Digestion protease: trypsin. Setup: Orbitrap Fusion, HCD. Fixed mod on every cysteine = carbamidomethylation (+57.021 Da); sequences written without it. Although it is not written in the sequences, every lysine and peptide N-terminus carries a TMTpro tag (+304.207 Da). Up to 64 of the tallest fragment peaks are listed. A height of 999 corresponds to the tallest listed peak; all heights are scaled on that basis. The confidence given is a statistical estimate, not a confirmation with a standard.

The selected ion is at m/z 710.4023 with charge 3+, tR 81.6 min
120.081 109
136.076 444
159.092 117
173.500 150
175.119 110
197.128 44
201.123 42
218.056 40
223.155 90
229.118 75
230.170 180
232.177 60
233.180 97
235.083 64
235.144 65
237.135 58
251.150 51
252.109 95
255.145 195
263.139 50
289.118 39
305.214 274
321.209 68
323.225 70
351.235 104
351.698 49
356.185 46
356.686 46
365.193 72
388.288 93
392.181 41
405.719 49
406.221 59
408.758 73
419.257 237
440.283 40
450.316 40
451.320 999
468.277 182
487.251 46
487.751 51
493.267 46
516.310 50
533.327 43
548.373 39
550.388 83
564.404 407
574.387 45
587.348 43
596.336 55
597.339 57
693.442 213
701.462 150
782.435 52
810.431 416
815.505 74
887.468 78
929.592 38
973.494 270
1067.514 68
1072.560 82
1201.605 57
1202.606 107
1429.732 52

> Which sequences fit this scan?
{"YQDVYVELNHIK": "very high"}

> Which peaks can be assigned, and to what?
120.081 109 ?
136.076 444 Y immonium
159.092 117 ?
173.500 150 ?
175.119 110 ?
197.128 44 ?
201.123 42 internal VE-CO
218.056 40 ?
223.155 90 internal HI-CO
229.118 75 internal VE
230.170 180 ?
232.177 60 ?
233.180 97 ?
235.083 64 ?
235.144 65 internal VY-CO
237.135 58 ?
251.150 51 internal HI
252.109 95 internal NH
255.145 195 ?
263.139 50 internal VY
289.118 39 ?
305.214 274 whole tag
321.209 68 ?
323.225 70 ?
351.235 104 y3 2+
351.698 49 ?
356.185 46 ?
356.686 46 ?
365.193 72 internal LNH
388.288 93 ?
392.181 41 internal YVE
405.719 49 ?
406.221 59 ?
408.758 73 ?
419.257 237 ?
440.283 40 a1
450.316 40 ?
451.320 999 y1
468.277 182 b1
487.251 46 ?
487.751 51 ?
493.267 46 ?
516.310 50 ?
533.327 43 ?
548.373 39 ?
550.388 83 ?
564.404 407 y2
574.387 45 ?
587.348 43 ?
596.336 55 b2
597.339 57 ?
693.442 213 ?
701.462 150 y3
782.435 52 a4
810.431 416 b4
815.505 74 y4
887.468 78 ?
929.592 38 ?
973.494 270 b5
1067.514 68 ?
1072.560 82 b6
1201.605 57 b7
1202.606 107 ?
1429.732 52 ?

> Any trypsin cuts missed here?
No missed sites.